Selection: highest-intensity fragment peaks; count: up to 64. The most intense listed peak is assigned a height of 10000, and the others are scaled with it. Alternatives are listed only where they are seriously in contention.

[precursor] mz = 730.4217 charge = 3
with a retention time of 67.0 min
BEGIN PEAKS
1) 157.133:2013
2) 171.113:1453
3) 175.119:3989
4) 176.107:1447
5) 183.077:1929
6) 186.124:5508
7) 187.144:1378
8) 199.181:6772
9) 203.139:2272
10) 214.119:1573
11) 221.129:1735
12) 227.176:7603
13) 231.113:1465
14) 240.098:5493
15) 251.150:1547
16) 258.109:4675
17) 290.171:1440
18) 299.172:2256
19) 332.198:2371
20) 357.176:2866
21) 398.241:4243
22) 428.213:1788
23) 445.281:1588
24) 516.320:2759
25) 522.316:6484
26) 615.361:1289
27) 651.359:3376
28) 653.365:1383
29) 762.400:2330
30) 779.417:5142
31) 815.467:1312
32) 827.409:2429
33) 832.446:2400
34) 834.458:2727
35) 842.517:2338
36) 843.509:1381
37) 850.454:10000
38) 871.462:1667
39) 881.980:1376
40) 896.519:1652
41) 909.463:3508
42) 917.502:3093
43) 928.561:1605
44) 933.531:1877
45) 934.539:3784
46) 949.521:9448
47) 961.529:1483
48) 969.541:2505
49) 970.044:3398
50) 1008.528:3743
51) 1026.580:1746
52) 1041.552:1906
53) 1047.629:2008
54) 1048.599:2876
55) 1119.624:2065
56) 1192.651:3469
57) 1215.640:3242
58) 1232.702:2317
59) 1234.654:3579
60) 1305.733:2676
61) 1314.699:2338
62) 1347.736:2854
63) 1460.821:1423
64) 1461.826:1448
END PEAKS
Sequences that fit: {"NVK[+56.0262]FK[+56.0262]ILDAVVAQEPLHR": "highly likely, 90%"}
PTMs: propionylation on K3 and propionylation on K5
Calculated mass: 2188.2368 Da
Share of listed intensity explained: 44%
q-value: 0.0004
Organism: Homo sapiens
Peak identities:
BEGIN PEAKS
1) 157.133:2013 unknown
2) 171.113:1453 unknown
3) 175.119:3989 y1
4) 176.107:1447 unknown
5) 183.077:1929 unknown
6) 186.124:5508 a2
7) 187.144:1378 unknown
8) 199.181:6772 unknown
9) 203.139:2272 unknown
10) 214.119:1573 b2
11) 221.129:1735 unknown
12) 227.176:7603 unknown
13) 231.113:1465 unknown
14) 240.098:5493 unknown
15) 251.150:1547 unknown
16) 258.109:4675 unknown
17) 290.171:1440 unknown
18) 299.172:2256 int(VAQ)
19) 332.198:2371 unknown
20) 357.176:2866 unknown
21) 398.241:4243 b3
22) 428.213:1788 int(VAQE)
23) 445.281:1588 int(FK[+56.0262]I)
24) 516.320:2759 int(K[+56.0262]FK[+56.0262])
25) 522.316:6484 y4
26) 615.361:1289 unknown
27) 651.359:3376 y5
28) 653.365:1383 unknown
29) 762.400:2330 y6-NH3
30) 779.417:5142 y6
31) 815.467:1312 unknown
32) 827.409:2429 unknown
33) 832.446:2400 y7-H2O
34) 834.458:2727 unknown
35) 842.517:2338 b6
36) 843.509:1381 unknown
37) 850.454:10000 y7
38) 871.462:1667 unknown
39) 881.980:1376 unknown
40) 896.519:1652 y15++
41) 909.463:3508 unknown
42) 917.502:3093 unknown
43) 928.561:1605 unknown
44) 933.531:1877 unknown
45) 934.539:3784 unknown
46) 949.521:9448 y8
47) 961.529:1483 unknown
48) 969.541:2505 unknown
49) 970.044:3398 unknown
50) 1008.528:3743 unknown
51) 1026.580:1746 unknown
52) 1041.552:1906 unknown
53) 1047.629:2008 unknown
54) 1048.599:2876 y9
55) 1119.624:2065 y10
56) 1192.651:3469 unknown
57) 1215.640:3242 unknown
58) 1232.702:2317 unknown
59) 1234.654:3579 y11
60) 1305.733:2676 unknown
61) 1314.699:2338 unknown
62) 1347.736:2854 y12
63) 1460.821:1423 y13
64) 1461.826:1448 y13 13C
END PEAKS

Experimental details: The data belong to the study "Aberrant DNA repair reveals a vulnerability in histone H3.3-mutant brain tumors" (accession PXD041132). Species: Homo sapiens. Experimental condition: strain: U2OS; material: cells (histone gel bands from total extract). The peptides result from digestion with trypsin. Fragment spectra were generated by HCD and measured on Q Exactive HF.